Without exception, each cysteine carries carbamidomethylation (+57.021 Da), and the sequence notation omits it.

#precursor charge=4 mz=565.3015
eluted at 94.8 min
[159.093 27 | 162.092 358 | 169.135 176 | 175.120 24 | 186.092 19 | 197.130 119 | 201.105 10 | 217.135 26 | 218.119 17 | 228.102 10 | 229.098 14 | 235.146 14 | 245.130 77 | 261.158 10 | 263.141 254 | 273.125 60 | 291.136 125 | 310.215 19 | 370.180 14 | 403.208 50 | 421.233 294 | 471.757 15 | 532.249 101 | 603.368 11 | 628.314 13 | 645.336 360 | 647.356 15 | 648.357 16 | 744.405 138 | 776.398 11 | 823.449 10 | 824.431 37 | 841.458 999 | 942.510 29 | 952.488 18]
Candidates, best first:
1) RLYVAETAPPHIMVVDFDGK, 45%
Precursor neutral mass: 2257.177 Da
Peaks accounted for:
- 217.135: b3++
- 291.136: y5++
- 603.368: b5+

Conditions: The analysed material came from Bombyx mori. Experimental condition: material: whole animal; time: egg, freshly laid (white); stage: egg. For digestion, trypsin was used. The instrument was Orbitrap Exploris 480, and the fragmentation method was HCD.